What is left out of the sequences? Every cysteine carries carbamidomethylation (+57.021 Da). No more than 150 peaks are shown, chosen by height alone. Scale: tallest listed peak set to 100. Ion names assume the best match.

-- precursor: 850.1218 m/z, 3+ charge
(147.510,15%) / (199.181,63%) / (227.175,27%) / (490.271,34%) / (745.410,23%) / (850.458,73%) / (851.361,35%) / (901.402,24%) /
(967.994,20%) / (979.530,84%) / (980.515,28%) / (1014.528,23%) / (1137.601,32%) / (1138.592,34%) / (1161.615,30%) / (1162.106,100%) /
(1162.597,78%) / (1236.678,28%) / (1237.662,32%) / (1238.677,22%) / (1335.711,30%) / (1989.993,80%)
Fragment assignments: [(745.410, "y6"), (979.530, "y8"), (490.271, "y8++"), (1137.601, "y10"), (1236.678, "y11"), (1335.711, "y12"), (1161.615, "y21++"), (227.175, "b2"), (199.181, "a2")]
Best match: ILSTAEGIYHQVVSAPHLTDQIR (high, 90%)
PTMs: none; Theoretical neutral mass: 2547.3445 Da; Precursor mass error: -0.4 ppm; Intensity explained: 38%; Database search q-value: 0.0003; Measured neutral mass: 2547.344 Da; Residues whose order the peaks leave open: S3-Q11, S14-A15, P16-H17, L18-R23

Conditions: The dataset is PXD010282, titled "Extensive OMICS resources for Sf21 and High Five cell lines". The study's record names Spodoptera frugiperda and Trichoplusia ni. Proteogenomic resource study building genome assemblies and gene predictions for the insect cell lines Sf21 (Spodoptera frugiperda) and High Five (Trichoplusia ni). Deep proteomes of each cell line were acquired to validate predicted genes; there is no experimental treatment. Sample conditions: strain: High Five; material: cells; extract: tryptic peptides, high pH reversed-phase prefractionated; method: MaxQuant Andromeda peak list, HCD FTMS. Cleavage enzyme: trypsin. Fragment m/z values are singly charged equivalents where a charge could be assigned, and as recorded otherwise.